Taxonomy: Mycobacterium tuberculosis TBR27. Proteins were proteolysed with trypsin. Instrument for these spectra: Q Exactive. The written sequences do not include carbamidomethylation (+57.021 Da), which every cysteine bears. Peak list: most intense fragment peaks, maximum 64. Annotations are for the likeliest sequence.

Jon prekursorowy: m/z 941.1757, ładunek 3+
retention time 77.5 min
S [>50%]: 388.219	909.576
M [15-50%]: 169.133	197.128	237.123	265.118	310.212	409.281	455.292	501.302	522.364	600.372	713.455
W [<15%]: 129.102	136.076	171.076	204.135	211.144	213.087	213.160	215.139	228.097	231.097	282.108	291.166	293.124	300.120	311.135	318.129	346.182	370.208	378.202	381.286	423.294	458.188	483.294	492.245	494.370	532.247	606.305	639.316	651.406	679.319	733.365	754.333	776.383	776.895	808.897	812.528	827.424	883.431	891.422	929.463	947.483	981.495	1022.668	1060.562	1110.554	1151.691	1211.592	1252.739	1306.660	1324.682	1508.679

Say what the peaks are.
204.14: y2 +GK | 291.17: y3 +S | 388.22: y4 +P | 501.30: y5 +L | 600.37: y6 +V | 713.46: y7 +L | 812.53: y8 +V | 909.58: y9 +P | 455.29: y9++ | 1022.67: y10 +I | 1151.69: y11 +E | 1252.74: y12 +T | 265.12: b2 +TY | 378.20: b3 +L | 492.25: b4 +N | 639.32: b5 +F | 754.33: b6 +D | 981.50: b8 +KV | 1110.55: b9 +E | 1211.59: b10 +T | 606.31: b10++ | 1324.68: b11 +L | 129.10: y1-H2O | 370.21: y4-H2O | 483.29: y5-H2O | 1306.66: b11-H2O | 733.37: b13-NH3++ | 776.38: b14-H2O++ | 891.42: b16-H2O++ | 237.12: a2 | 169.13: int PV-CO | 197.13: int PV | 211.14: int IP | 213.09: int ET-H2O | 213.16: int VL | 215.14: int TL | 231.10: int ET | 300.12: int STE-H2O | 310.21: int IPV | 318.13: int STE | 409.28: int PVLV | 423.29: int IPVL | 522.36: int PVLVL | 136.08: Y immonium | 776.90: b14-H2O++ isotope

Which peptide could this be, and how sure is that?
TYLNFDKVETLGTSTEIPVLVLPSGK
Confidence: confident

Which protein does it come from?
Cytochrome c oxidase subunit 2 (ctaC, P9WP69), residues 216 to 241.